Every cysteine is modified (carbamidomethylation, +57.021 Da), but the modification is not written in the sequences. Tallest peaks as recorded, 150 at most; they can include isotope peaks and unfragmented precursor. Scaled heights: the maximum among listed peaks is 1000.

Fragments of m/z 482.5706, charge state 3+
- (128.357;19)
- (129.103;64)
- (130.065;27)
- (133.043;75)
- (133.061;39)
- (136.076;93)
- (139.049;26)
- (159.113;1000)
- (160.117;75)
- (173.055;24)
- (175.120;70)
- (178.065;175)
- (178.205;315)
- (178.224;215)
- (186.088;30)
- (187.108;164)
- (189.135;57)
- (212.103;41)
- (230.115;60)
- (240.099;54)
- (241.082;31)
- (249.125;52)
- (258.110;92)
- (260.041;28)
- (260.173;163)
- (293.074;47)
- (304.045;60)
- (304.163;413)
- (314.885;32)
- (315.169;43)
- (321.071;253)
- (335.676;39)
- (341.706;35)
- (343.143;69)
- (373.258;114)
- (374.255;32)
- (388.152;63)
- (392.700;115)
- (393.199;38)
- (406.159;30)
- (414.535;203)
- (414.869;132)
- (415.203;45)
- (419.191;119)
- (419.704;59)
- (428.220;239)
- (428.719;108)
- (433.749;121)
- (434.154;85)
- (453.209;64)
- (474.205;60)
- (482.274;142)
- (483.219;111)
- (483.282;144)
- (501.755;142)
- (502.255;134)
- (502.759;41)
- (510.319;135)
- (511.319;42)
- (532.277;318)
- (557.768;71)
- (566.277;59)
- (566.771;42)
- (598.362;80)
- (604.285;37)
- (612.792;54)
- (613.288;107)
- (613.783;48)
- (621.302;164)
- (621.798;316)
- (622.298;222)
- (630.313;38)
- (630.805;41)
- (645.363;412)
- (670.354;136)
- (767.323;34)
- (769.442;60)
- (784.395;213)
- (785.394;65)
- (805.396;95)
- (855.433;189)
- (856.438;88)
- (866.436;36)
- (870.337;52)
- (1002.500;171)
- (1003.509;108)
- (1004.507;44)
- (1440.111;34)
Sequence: SVQEFANCHLAR[Methyl]
ID confidence: 0.90
Modified residues: methylation on R12
Calculated mass: 1444.6881 Da
Measured neutral mass: 1444.690 Da
Order not fixed by the main ion series: S1-V2
Peak assignments:
133.04	imm C(cam)
159.11	a2+
160.12	a2+ isotope
186.09	int AN
187.11	b2+
189.14	y1+
230.12	int QE-CO
240.10	int QE-H2O
258.11	int QE
260.17	y2+
315.17	b3+
335.68	y5++
373.26	y3+
392.70	y6++
393.20	y6++ isotope
419.70	y7-NH3++
428.22	y7++
428.72	y7++ isotope
501.76	y8++
502.26	y8++ isotope
502.76	y8++ 2nd isotope
510.32	y4+
511.32	y4+ isotope
557.77	y9-NH3++
566.28	y9++
621.30	y10-H2O++
621.80	y10-NH3++
622.30	y10-NH3++ isotope
630.31	y10++
670.35	y5+
784.40	y6+
785.39	y6+ isotope
855.43	y7+
856.44	y7+ isotope
1002.50	y8+
1003.51	y8+ isotope
1004.51	y8+ 2nd isotope

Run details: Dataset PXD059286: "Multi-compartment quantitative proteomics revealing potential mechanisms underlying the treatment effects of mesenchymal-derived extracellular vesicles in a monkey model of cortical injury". Derived from Macaca mulatta. Aged female rhesus monkeys received a cortical injury to the hand area of primary motor cortex and were given intravenous vehicle (PBS) or mesenchymal stromal cell-derived extracellular vesicles; brain tissue, CSF and plasma proteomes were profiled over time. These runs are depleted plasma collected 14 days after injury, before the second infusion, from six monkeys. Recorded for this sample: material: depleted plasma; health: cortical injury of primary motor cortex; time: 14 days after injury (before second infusion). The protease used was trypsin. The instrument was Orbitrap Fusion Lumos, and the fragmentation method was HCD.